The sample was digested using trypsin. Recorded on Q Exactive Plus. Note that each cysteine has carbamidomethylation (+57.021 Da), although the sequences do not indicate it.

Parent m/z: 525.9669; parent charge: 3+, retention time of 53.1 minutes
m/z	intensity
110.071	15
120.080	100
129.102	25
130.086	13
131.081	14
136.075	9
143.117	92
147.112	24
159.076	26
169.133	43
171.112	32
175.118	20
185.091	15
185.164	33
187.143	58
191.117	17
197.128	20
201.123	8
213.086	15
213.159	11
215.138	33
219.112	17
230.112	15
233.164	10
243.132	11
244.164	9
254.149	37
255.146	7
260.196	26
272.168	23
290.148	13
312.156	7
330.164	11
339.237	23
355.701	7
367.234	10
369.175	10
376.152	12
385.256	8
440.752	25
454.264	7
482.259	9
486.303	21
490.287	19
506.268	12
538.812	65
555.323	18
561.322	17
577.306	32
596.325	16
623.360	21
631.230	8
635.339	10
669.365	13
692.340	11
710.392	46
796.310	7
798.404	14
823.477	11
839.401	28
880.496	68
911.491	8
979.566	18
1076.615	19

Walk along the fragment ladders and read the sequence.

The precursor is at m/z 525.9669, its charge is 3+, and its neutral mass is 1574.879 Da.

y series (read from the C-terminus; start 19.018, water plus a proton):
y1 175.118: +156.100 = R
y2 272.168: +97.050 = P
y3 385.256: +113.088 = L/I
y4 486.303: +101.047 = T
y5 623.360: +137.057 = H
y6 710.392: +87.032 = S
y7 823.477: +113.085 = L/I
y8 880.496: +57.019 = G
y9 979.566: +99.070 = V
y10 1076.615: +97.049 = P
Taking the last y ion from MH+ leaves 499.27 = a gap that this step does not resolve

So far the sequence reads [gap 499.27]PVGLSHTLPR, with masses in place of the unread parts. Read L as L or I.

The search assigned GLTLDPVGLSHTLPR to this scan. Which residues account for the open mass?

GLTLD weighs 499.264, for the gap of 499.27.
The whole peptide comes to 1574.878 Da, against 1574.879 measured.

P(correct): 0.99
Labelled peaks: 110.071 [H immonium], 143.117 [a2], 169.133 [int PV-CO], 171.112 [b2], 175.118 [y1], 185.091 [int DP-CO], 187.143 [int LT-CO], 197.128 [int PV], 201.123 [int LS], 213.086 [int DP], 215.138 [int LT], 244.164 [a3], 254.149 [b3-H2O], 255.146 [y2-NH3], 272.168 [y2], 312.156 [int DPV], 330.164 [int TLD], 355.701 [y6++], 367.234 [b4-H2O], 369.175 [int DPVG], 385.256 [y3], 440.752 [y8++], 454.264 [int PVGLS], 482.259 [b5-H2O], 486.303 [y4], 490.287 [y9++], 538.812 [y10++], 596.325 [b12++], 623.360 [y5], 710.392 [y6], 823.477 [y7], 880.496 [y8], 979.566 [y9], 1076.615 [y10]